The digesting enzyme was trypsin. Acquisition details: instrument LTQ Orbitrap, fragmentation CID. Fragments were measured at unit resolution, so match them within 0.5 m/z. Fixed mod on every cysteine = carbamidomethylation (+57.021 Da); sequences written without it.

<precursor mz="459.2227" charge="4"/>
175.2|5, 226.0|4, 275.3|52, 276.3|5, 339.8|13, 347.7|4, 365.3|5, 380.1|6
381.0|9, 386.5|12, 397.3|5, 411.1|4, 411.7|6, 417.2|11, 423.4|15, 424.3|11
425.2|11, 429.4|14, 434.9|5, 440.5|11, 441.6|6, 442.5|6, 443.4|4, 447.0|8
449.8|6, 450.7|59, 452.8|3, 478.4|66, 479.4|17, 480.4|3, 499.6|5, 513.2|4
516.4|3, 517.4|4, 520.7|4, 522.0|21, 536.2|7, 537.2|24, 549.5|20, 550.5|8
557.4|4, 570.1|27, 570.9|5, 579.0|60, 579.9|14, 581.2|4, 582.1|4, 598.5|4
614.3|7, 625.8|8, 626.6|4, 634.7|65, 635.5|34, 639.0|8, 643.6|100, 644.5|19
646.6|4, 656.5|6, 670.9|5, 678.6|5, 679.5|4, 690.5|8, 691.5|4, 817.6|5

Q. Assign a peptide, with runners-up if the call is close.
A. HLNLAENSSYMHVYR (99%)

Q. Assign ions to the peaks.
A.
175.2: y1
275.3: b5(2+)
339.8: b6(2+)
386.5: y9(3+)
429.4: y10(3+)
440.5: b8(2+)
478.4: y7(2+) or b4
522.0: y8(2+)
549.5: b5
550.5: b5 isotope
579.0: y9(2+)
643.6: y10(2+)
690.5: b12-H2O(2+)